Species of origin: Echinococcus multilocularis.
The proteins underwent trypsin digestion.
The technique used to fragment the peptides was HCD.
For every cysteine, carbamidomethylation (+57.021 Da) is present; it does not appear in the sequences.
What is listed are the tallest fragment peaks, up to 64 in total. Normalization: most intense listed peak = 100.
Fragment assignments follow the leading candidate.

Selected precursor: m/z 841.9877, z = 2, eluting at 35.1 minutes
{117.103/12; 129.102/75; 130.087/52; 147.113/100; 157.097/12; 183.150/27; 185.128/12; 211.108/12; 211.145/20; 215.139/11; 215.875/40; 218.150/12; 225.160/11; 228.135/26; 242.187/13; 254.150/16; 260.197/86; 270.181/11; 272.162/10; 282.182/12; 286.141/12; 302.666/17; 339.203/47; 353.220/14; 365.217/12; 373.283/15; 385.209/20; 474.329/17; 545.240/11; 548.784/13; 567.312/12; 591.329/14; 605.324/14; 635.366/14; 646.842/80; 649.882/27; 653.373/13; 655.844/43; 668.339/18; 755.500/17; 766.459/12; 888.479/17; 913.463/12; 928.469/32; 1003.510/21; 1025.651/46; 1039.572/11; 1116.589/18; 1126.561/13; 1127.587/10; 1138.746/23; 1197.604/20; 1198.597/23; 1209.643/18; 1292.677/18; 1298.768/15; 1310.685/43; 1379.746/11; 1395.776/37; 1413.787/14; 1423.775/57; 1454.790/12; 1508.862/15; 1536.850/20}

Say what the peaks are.
147.11 = y1 +K | 260.20 = y2 +I | 373.28 = y3 +I | 474.33 = y4 +T | 755.50 = y7 +PAL | 1025.65 = y10 +GGR | 1298.77 = y12 +CL | 649.88 = y12++ | 1413.79 = y13 +D | 157.10 = b2 +VG | 270.18 = b3 +L | 385.21 = b4 +D | 545.24 = b5 +C | 928.47 = b9 | 548.78 = b11++ +PA | 1209.64 = b12 +L | 605.32 = b12++ | 1310.69 = b13 +T | 655.84 = b13++ | 1423.78 = b14 +I | 1536.85 = b15 +I | 130.09 = y1-NH3 | 1395.78 = y13-H2O | 1508.86 = y14-H2O | 1292.68 = b13-H2O | 646.84 = b13-H2O++ | 129.10 = a2 | 242.19 = a3 | 185.13 = internal AL | 215.14 = internal LT | 228.14 = internal LGG | 282.18 = internal PAL | 286.14 = internal GLD

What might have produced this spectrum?
VGLDCLGGRPALTIIK
Probability correct: 99%
Also possible: none found

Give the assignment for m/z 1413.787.
mz=1413.787; ion=y13; description=the last 13 residues (DCLGGRPALTIIK), charge 1+

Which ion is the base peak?
m/z 147.113: y1, the last residue (K), charge 1+.

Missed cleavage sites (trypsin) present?
No missed cleavages.

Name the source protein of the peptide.
Enoyl-[acyl-carrier-protein] reductase, mitochondrial (EmuJ_000727100, A0A068Y8Y4), residues 238 to 253.